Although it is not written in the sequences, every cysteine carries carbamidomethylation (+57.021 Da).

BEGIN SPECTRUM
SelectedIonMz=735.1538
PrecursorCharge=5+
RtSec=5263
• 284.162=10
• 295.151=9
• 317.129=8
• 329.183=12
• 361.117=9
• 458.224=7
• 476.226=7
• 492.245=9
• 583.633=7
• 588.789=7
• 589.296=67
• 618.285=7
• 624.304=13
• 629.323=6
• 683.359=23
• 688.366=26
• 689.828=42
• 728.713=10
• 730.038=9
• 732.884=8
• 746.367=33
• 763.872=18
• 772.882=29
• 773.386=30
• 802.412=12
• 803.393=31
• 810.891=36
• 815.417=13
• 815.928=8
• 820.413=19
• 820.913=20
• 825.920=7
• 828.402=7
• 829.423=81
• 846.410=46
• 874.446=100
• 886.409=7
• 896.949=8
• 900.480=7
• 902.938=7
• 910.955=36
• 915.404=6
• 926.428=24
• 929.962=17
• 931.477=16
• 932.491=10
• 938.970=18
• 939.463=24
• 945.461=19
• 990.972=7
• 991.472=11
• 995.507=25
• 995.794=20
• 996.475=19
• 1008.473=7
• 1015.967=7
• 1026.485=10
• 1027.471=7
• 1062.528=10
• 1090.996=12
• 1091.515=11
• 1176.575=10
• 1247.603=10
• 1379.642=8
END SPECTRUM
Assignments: internal VPS (284.162), y5²⁺ (295.151), internal MAN (317.129), internal CAE (361.117), b4 (476.226), y4 (492.245), y10²⁺ (588.789), y5 (589.296), y11²⁺ (624.304), y6 (688.366), y12²⁺ (689.828), y13²⁺ (746.367), b14-H2O²⁺ (763.872), b14²⁺ (772.882), b14²⁺ M+1 (773.386), y7 (803.393), y14²⁺ (810.891), b15-H2O²⁺ (820.413), b15-NH3²⁺ (820.913), b15²⁺ (829.423), y15²⁺ (846.410), b16²⁺ (910.955), y16²⁺ (926.428), y8 (931.477), b17²⁺ (990.972), b17²⁺ M+1 (991.472), b18²⁺ (1026.485), y9 (1062.528), y10 (1176.575), y11 (1247.603)
Sequences that fit: {"FDGRPTKPPPNSYSLYCAELMANMKDVPSTER": 0.99}
PTMs: only the fixed ones; Chemical formula: C159H247N43O51S3; Calculated mass: 3670.7218 Da; Backbone bonds with an ion: 16 of 31; Species: Homo sapiens; Neutral mass: 3670.733 Da

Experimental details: Organism of origin: Homo sapiens. Conditions of this sample: treatment: SP1 motif DNA; method: label-free; reduction/alkylation: DTT and iodoacetamide. Proteins were cut into peptides with trypsin. Peptide fragmentation: HCD.